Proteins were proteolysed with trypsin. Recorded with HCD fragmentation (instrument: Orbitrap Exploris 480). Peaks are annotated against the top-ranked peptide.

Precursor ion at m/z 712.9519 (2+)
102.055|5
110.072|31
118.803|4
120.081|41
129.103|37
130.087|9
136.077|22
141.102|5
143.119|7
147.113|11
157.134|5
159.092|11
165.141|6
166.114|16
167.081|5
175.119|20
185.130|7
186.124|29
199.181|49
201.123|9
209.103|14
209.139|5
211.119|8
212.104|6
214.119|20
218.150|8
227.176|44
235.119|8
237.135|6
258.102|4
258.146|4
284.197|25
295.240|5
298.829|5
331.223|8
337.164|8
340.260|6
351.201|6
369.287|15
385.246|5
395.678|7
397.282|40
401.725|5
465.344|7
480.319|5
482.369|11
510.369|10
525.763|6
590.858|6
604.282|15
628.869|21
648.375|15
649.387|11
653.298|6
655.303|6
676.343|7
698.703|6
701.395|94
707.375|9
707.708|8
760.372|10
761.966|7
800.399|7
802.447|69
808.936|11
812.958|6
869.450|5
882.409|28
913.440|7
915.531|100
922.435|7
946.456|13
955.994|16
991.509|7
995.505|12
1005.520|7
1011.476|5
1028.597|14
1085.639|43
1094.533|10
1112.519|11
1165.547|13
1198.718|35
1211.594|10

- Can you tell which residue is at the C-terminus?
  R = arginine.

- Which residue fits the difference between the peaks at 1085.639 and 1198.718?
  Subtraction gives 113.079, which matches the residue mass of leucine or isoleucine (L/I) (113.084).

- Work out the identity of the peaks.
  175.12	y1
199.18	a2
227.18	b2
284.20	int ILG
340.26	b3
351.20	y7^2+
369.29	a4
385.25	int GILT
397.28	b4
401.73	y8^2+
482.37	a5
510.37	b5
590.86	y12-H2O^2+
701.40	y7
802.45	y8
915.53	y9
1085.64	y11
1198.72	y12

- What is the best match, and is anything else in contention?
  * LILGILTPSAGTIR: 99%

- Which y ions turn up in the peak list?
  y1, y7, y8, y9, y11 and y12.

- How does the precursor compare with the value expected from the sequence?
  m/z calculated: 712.9454. Resulting error: +9.1 ppm.

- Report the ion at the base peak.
  m/z 915.531 is assigned as y9, that is, the last 9 residues (LTPSAGTIR), charge 1+.

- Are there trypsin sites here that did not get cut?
  Count: 0.